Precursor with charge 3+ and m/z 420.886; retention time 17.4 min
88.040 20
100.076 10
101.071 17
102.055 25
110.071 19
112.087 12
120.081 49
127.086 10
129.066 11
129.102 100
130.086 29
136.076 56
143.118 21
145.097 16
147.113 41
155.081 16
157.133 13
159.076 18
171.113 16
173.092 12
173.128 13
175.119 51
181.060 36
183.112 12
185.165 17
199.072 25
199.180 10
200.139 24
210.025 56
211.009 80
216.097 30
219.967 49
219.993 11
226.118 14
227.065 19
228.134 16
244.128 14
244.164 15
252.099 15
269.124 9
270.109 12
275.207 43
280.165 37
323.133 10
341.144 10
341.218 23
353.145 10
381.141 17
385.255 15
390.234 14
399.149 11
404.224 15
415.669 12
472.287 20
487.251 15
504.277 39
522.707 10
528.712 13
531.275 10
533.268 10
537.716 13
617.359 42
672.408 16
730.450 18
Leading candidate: EDATNLLNDKK
Estimated confidence: 99%
Modified residues: none | Elemental formula: C52H89N15O21 | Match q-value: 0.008 | Taxon: Plasmodium falciparum | Order not fixed by the main ion series: E1-N5
Interpreted peaks: {"88.04": "D immonium", "102.06": "a1", "129.10": "y1-H2O", "130.09": "y1-NH3", "147.11": "y1", "227.07": "b2-H2O", "244.13": "y4-NH3++", "275.21": "y2", "341.22": "int NLL", "390.23": "y3", "399.15": "b4-H2O", "487.25": "y4-NH3", "504.28": "y4", "617.36": "y5", "730.45": "y6"}

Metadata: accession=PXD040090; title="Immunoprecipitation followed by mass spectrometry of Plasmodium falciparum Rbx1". The origin of the sample is Plasmodium falciparum 3D7. The peptides result from digestion with trypsin. Fragment spectra were generated by HCD and measured on Q Exactive HF.